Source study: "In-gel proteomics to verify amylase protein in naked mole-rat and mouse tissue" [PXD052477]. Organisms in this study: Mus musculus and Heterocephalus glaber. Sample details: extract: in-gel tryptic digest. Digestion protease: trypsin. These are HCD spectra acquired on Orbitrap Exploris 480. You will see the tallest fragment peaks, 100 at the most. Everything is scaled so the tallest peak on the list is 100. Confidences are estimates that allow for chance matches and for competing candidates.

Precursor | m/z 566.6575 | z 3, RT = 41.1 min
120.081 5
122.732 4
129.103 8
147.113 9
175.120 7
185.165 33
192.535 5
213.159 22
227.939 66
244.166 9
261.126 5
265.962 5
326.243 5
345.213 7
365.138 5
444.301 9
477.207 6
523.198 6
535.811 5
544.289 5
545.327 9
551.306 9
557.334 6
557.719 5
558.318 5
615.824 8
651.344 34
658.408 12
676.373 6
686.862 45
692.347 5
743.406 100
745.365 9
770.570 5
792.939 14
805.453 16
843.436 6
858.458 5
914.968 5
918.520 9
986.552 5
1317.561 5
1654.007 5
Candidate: LVLAAEQLTAEDRLR
Reliability: 0.99
Other candidates: nothing close
Elemental formula: C73H128N22O24; Precursor mass error: +2.1 ppm; Matched intensity: 53%; Cleavages seen: 8 of 14; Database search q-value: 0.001; Neutral mass: 1696.951 Da; Order not shown by the fragments: Q7-D12, R13-L14
Fragment assignments:
* 743.406 = y13 2+
* 686.862 = y12 2+
* 651.344 = y11 2+
* 185.165 = a2
* 213.159 = b2
* 792.939 = y14 2+
* 444.301 = y3
* 551.306 = y9 2+
* 615.824 = y10 2+
* 175.120 = y1
* 843.436 = y7-NH3
* 326.243 = b3